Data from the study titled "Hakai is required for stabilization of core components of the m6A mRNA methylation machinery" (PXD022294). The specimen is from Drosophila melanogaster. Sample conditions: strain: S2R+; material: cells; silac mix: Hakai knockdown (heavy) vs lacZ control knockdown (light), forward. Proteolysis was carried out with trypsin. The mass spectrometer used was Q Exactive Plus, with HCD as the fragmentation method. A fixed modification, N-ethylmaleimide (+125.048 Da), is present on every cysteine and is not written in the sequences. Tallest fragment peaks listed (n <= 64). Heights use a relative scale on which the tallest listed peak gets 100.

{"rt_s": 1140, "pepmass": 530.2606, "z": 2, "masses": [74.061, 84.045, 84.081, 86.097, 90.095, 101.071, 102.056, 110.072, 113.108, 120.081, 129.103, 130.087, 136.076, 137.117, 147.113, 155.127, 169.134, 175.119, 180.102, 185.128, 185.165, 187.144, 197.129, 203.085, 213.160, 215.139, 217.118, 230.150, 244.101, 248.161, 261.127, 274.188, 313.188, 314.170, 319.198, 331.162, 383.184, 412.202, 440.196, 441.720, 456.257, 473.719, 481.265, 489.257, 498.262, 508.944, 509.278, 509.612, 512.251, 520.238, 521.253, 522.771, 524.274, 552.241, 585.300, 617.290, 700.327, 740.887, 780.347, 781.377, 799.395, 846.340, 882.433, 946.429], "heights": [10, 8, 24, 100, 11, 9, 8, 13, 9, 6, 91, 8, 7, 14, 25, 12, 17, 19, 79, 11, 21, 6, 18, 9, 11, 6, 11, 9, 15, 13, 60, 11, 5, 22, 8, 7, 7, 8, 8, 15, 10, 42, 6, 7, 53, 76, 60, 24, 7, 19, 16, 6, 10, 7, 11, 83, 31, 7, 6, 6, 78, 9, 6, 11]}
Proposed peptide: LM(+15.99)VDEHATK
Certainty: 0.99
Elemental formula: C44H74N12O16S | Calculated monoisotopic mass: 1058.5066 Da | Bonds covered: 8 of 8 | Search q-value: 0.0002 | From protein: Splicing factor 3A subunit 3 (noi, O46106) | Location: 21-29 | Protein's organism: Drosophila melanogaster | Observed mass: 1058.507 Da | Order not shown by the fragments: none
Ions assigned:
ion	m/z
y1	147.113
y2	248.161
y3	319.198
y4	456.257
y5	585.300
y6	700.327
y7	799.395
y8	946.429
y8++	473.719
b2	261.127
y1-H2O	129.103
y1-NH3	130.087
y2-H2O	230.150
y8-CH4SO	882.433
y8-CH4SO++	441.720
b2-CH4SO	197.129
parent-CH4SO++	498.262
parent-H2O++	521.253
Imm-T	74.061
Imm-E-H2O	84.045
Imm-K-NH3	84.081
Imm-L/I	86.097
Imm-E	102.056
Imm-H	110.072